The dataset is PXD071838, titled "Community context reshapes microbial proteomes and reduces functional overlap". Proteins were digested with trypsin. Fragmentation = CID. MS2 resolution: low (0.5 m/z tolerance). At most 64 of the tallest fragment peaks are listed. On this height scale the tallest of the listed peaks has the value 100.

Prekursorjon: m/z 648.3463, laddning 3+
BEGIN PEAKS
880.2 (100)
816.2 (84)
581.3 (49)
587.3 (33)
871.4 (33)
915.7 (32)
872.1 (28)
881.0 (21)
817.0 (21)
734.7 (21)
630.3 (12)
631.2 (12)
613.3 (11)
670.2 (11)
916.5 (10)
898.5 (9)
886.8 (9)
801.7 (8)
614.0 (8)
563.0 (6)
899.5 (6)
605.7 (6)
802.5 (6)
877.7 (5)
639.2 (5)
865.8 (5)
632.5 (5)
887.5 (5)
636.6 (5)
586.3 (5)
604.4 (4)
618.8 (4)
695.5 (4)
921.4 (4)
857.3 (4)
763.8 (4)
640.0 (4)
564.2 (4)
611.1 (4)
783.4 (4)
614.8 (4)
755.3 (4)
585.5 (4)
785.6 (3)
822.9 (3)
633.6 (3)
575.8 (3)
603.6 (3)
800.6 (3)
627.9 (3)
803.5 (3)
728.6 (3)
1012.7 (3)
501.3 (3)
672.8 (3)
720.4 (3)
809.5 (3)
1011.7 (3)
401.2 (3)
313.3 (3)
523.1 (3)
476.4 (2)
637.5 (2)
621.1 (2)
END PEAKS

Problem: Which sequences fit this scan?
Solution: LAQYELTLLDWIEAHK (fairly high)

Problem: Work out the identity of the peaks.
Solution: 783.4: y6+, 898.5: y7+, 613.3: y10++, 670.2: y11++, 734.7: y12++, 816.2: y13++, 880.2: y14++, 915.7: y15++, 581.3: b10++, 587.3: y14+++ or b5-H2O+, 899.5: y7+ isotope